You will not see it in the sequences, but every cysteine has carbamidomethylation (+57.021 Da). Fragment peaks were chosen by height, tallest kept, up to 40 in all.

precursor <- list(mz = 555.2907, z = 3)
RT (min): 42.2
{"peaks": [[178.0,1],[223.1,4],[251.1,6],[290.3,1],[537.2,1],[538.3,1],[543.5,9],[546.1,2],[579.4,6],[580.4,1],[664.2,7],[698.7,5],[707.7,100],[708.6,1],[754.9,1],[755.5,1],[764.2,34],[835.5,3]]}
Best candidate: HISSLFREDQIYR
Assignment confidence: fairly confident, 90%
PTMs: none; Calculated mass: 1662.8478 Da; Precursor error: +1.5 ppm; Cleavages seen: 4 of 12; From protein: Glucose-6-phosphate 1-dehydrogenase (G6PD, P11413); Taxon: Homo sapiens; Precursor neutral mass: 1662.850 Da
Fragment ions: y4 = 579.4, y11++ = 707.7, y12++ = 764.2, b2 = 251.1, b5 = 538.3, b9++ = 543.5, a2 = 223.1, y4 iso1 = 580.4

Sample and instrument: Taxon: Homo sapiens. The sample: genotype: G6PD site-specific acetyl-lysine K497; extract: in-gel trypsin digest of G6PD band. Peptides were produced with trypsin as the protease. Tandem mass spectra were obtained on LTQ Orbitrap by means of CID fragmentation. Fragments were measured at unit resolution, so match them within 0.5 m/z.